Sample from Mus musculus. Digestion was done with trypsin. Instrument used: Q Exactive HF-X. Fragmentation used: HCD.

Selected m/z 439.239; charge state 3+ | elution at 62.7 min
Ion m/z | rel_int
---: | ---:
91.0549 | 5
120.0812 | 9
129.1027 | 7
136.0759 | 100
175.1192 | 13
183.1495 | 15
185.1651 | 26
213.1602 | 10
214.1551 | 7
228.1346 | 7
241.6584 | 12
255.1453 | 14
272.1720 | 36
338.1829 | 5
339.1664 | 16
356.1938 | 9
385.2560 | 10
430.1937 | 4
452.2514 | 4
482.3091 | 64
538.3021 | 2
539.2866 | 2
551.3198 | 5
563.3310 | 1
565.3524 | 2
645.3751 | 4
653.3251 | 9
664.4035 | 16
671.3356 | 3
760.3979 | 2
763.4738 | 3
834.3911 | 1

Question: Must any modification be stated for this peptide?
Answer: Modifications to report: none.

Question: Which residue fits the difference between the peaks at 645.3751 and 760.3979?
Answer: That is a gap of 115.0228, so it matches aspartate (D) (residue mass 115.0269).

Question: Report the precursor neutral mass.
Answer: It comes to 1314.695 Da, via (m/z − 1.00728) × 3.

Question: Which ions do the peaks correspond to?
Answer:
  175.1192 y1 +R
  272.1720 y2 +P
  385.2560 y3 +I
  482.3091 y4 +P
  241.6584 y4^2+
  645.3751 y5 +Y
  760.3979 y6 +D
  356.1938 b3 +QIN
  671.3356 b6 +LSD
  255.1453 y2-NH3
  338.1829 b3-H2O
  339.1664 b3-NH3
  452.2514 b4-NH3
  538.3021 b5-H2O
  539.2866 b5-NH3
  653.3251 b6-H2O
  214.1551 a2
  228.1346 internal-IN
  430.1937 internal-NLSD
  136.0759 imm Y

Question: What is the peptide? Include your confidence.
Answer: QINLSDYPIPR (confidence 99%)

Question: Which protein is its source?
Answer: Transcription factor 20 (Tcf20, Q9EPQ8), residues 862 to 872.

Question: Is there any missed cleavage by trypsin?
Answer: None.